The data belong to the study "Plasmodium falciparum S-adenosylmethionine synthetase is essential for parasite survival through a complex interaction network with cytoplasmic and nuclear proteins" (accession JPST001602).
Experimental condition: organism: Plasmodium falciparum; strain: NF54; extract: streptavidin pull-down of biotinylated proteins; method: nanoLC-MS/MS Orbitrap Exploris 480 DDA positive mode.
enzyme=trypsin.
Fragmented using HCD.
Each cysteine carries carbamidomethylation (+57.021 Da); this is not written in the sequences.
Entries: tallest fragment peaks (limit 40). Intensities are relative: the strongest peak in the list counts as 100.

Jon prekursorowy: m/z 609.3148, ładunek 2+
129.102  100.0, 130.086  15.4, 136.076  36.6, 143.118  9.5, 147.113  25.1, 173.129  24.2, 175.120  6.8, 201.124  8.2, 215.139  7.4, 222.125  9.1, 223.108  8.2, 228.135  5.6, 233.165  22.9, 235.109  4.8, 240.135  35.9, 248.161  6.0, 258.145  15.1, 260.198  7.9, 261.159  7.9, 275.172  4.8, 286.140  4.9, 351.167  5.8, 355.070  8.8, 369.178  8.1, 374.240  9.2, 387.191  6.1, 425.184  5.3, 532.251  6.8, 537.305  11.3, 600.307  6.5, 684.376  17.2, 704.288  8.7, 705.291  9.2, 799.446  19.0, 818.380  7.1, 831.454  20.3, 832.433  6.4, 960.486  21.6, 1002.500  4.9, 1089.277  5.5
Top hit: EKEFFYNLK [secure, 99%]
Theoretical neutral mass: 1216.6128 Da; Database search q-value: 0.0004; Measured neutral mass: 1216.615 Da
Labelled peaks: y1 147.113; y2 260.198; y3 374.240; y4 537.305; y5 684.376; y6 831.454; y7 960.486; b2 258.145; b3 387.191; y1-H2O 129.102; y1-NH3 130.086; b2-H2O 240.135; b3-H2O 369.178; parent-H2O++ 600.307; internal NL 228.135; internal FYN 425.184; Imm-Y 136.076